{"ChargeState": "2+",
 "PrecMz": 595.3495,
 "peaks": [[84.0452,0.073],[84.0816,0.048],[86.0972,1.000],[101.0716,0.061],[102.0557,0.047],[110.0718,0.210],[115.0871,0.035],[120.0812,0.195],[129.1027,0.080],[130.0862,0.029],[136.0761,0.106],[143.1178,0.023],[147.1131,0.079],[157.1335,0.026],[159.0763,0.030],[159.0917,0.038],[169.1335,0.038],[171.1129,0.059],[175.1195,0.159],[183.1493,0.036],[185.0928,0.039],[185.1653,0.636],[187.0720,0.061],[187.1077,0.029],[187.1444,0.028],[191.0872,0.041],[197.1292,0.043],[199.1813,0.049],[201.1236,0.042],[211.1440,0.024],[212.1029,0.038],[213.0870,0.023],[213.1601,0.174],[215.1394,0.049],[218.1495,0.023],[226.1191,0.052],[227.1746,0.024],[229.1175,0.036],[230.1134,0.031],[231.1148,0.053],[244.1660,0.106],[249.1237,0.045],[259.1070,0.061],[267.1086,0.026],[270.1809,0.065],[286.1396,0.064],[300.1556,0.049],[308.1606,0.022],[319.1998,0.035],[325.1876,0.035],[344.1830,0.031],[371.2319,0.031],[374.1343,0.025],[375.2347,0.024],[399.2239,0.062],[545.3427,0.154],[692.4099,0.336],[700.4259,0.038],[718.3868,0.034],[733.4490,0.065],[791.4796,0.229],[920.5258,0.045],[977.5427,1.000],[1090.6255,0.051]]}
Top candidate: VIGEVFGLTVR - 99%
PTMs: none
Formula: C55H92N14O15
Calculated mass: 1188.6867 Da
Explained intensity: 73%
Bonds covered: 8 of 10
Precursor neutral mass: 1188.684 Da
Order not fixed by the main ion series: G7-L8, T9-V10
Peaks accounted for: 175.1195: y1, 375.2347: y3, 545.3427: y5, 692.4099: y6, 791.4796: y7, 920.5258: y8, 977.5427: y9, 1090.6255: y10, 213.1601: b2, 270.1809: b3, 399.2239: b4, 185.1653: a2, 371.2319: a4, 143.1178: IG-CO internal, 159.0763: GE-CO internal, 171.1129: IG internal, 187.0720: GE internal, 187.1444: LT-CO internal, 197.1292: LT-H2O internal, 201.1236: TV internal, 215.1394: LT internal, 229.1175: EV internal, 286.1396: GEV internal, 300.1556: IGE internal, 84.0452: immonium E-H2O, 86.0972: immonium L/I, 102.0557: immonium E, 120.0812: immonium F

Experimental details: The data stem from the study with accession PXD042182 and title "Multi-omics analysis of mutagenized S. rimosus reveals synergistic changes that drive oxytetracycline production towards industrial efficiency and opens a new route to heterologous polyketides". Organism(s): Streptomyces rimosus subsp. rimosus. Protein digestion was performed with trypsin. Acquisition instrument: Q Exactive HF. These are deconvoluted peaks, so an ion of higher charge, the precursor included, can appear at its 1+ m/z.